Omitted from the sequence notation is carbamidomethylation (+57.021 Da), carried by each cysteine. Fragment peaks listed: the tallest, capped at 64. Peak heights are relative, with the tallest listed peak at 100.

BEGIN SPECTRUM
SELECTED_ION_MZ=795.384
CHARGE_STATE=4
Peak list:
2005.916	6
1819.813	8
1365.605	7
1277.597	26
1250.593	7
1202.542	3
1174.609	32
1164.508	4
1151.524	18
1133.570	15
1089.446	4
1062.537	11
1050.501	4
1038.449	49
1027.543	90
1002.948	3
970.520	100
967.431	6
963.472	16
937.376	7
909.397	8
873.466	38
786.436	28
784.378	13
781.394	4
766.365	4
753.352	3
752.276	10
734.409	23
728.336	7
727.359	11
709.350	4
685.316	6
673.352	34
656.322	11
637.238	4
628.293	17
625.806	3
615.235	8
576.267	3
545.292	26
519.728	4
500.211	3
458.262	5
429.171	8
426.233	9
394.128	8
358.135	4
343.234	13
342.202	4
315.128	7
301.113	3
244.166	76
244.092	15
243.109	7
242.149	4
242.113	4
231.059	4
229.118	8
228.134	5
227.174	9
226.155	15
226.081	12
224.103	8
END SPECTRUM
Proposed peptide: DDYKDDGKNILLDANENAFGPSLQSDVPK
Estimated probability: 99%
Mods: none; Matched intensity: 74%; Backbone bonds with an ion: 20 of 28; Protein: histidinol-phosphate transaminase (BJF96_g3413, A0A2J8D7P3); Position in protein: 25-53; Organism: Verticillium dahliae; Observed mass: 3177.507 Da; Stretches of unproven order: K4-D5, G7-K8, N9-I10, L12-D13, A14-E16, P28-K29
Annotated peaks:
ion	m/z
int GPS-H2O	224.10
int NE-H2O	226.08
y2-H2O	226.16
int IL	227.17
int NI	228.13
int LD	229.12
b2	231.06
int GPS	242.11
int LQ	242.15
int NE	244.09
y2	244.17
int DAN	301.11
int ANE	315.13
int LLD	342.20
y3	343.23
int NEN	358.14
b3	394.13
int PSLQ	426.23
int ANEN	429.17
y4	458.26
y5	545.29
int PSLQSD	628.29
b5	637.24
y6-NH3	656.32
y6	673.35
b6	752.28
b13^2	753.35
y7	786.44
y8	873.47
a8	909.40
b8	937.38
b17^2	967.43
y9	970.52
b18^2	1002.95
y10	1027.54
b10	1164.51
y11	1174.61
b11	1277.60
b16	1819.81

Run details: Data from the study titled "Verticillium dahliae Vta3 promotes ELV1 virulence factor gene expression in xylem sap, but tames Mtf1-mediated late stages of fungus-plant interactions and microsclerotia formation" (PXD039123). This one is from Verticillium dahliae JR2. Digestion of the proteins employed trypsin. The mass spectrometer was Q Exactive HF. Charge deconvolution was applied to those fragments whose charge was readable.